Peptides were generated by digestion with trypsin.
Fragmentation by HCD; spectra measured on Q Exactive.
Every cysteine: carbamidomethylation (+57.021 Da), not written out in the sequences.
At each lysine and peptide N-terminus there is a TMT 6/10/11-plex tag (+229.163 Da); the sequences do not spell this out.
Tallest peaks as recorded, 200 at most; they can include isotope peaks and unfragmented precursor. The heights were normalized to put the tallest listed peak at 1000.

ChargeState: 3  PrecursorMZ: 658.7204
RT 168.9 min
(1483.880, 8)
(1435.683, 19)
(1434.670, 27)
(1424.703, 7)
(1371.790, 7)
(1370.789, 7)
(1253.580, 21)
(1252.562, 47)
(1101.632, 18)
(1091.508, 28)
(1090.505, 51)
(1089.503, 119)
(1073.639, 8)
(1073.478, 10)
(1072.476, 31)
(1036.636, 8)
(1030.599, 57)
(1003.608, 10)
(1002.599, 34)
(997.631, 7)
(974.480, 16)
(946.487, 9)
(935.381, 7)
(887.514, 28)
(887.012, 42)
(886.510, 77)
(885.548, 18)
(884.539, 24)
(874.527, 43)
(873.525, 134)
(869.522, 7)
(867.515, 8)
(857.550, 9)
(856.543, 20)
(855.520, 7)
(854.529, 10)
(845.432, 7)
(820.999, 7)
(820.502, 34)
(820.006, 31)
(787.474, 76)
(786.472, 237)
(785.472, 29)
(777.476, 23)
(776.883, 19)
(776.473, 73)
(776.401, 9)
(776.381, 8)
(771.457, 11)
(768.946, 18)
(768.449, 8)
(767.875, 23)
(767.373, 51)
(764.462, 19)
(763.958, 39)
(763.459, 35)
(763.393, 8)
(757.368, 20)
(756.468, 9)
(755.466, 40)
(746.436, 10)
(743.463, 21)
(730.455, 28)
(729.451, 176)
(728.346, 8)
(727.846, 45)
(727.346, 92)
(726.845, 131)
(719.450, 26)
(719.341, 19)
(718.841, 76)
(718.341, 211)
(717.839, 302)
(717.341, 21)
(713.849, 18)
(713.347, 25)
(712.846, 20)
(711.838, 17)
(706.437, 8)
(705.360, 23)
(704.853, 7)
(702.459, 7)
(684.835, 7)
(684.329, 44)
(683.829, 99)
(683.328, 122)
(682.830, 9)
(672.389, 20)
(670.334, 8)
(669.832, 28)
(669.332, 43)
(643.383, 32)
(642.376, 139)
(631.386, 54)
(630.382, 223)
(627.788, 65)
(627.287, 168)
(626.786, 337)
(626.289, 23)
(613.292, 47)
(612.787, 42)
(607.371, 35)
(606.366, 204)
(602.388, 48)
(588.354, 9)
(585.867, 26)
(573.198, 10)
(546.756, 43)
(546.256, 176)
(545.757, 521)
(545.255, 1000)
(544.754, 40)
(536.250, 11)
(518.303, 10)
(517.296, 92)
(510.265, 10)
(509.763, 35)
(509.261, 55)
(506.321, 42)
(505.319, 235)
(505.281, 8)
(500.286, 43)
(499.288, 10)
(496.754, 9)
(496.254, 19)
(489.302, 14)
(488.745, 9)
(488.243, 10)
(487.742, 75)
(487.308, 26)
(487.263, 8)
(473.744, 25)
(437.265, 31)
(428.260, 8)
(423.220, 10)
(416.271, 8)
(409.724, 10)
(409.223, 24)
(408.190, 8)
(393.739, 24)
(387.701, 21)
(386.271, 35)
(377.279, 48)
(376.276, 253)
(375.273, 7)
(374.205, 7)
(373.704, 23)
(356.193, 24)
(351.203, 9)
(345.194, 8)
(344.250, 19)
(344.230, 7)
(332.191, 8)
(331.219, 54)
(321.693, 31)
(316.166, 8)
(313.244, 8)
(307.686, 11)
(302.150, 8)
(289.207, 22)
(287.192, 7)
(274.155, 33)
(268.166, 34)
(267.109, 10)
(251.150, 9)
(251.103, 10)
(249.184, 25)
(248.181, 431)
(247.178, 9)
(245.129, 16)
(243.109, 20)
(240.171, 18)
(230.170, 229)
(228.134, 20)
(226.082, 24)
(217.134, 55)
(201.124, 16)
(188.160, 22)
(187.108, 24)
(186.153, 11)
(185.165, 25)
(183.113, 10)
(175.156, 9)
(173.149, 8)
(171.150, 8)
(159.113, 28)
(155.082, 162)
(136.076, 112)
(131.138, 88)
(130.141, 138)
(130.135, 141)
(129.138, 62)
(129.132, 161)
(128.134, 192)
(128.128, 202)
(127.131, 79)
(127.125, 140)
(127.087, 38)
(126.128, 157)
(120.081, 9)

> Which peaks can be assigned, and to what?
y1	376.276
y2	505.319
y3	606.366
y4	719.450
y5	776.473
y6	873.525
y6^2+	437.265
b1	331.219
b2	517.296
b3	630.382
b4	729.451
b5	786.472
b7	1030.599
b8	1101.632
y2-18	487.308
y3-18	588.354
y6-18	855.520
y6-18^2+	428.260
b2-18	499.288
a2	489.302
a3	602.388
a7	1002.599
a8	1073.639
int. PGI	268.166
int. GPF	302.150
int. PFA	316.166
Imm-F	120.081
cleaved tag	230.170
reporter ion	126.128
reporter ion	127.125
reporter ion	127.131
reporter ion	128.128
reporter ion	128.134
reporter ion	129.132
reporter ion	129.138
reporter ion	130.135
reporter ion	130.141
reporter ion	131.138
y1 iso1	377.279
y2 iso1	506.321
b2 iso1	518.303
y3 iso1	607.371
b3 iso1	631.386
b4 iso1	730.455
y5 iso1	777.476
b5 iso1	787.474
y6 iso1	874.527
a7 iso1	1003.608

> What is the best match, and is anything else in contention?
TWLVGPFAPGITEK
ID confidence: firm
Other candidates: nothing close

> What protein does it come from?
Perilipin-3 (PLIN3, O60664), residues 415 to 428.

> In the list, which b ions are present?
b1, b2, b3, b4, b5, b7 and b8.

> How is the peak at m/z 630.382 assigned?
The peak at m/z 630.382 is the ion b3, which here means the first 3 residues (TWL), charge 1+.

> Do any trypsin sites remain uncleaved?
Missed sites: 0.